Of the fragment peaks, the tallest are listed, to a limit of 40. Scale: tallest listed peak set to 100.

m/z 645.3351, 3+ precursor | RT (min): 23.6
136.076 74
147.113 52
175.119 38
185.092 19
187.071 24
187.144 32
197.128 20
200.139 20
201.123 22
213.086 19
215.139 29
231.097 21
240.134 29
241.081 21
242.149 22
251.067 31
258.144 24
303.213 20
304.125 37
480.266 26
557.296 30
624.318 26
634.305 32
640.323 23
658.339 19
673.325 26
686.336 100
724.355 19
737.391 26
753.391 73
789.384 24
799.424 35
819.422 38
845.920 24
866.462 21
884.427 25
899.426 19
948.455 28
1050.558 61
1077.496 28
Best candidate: FKGQYLM[Oxidation]PSIGYGSNKK (strong)
Mods: oxidation on M7
Molecular formula: C88H136N22O25S
Share of listed intensity explained: 33%
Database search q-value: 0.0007
Order not shown by the fragments: F1-Y5, P8-S9, G11-K16
Ions assigned: 136.076: imm(Y); 147.113: y1; 240.134: int. SIG-H2O; 258.144: int. SIG; 624.318: b5; 737.391: b6; 753.391: y7; 866.462: y8; 884.427: b7; 1050.558: y10

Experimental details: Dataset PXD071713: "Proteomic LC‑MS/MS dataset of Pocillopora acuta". The sample is from Pocillopora acuta. The digesting enzyme was trypsin. Instrument = Q Exactive HF; fragmentation = HCD.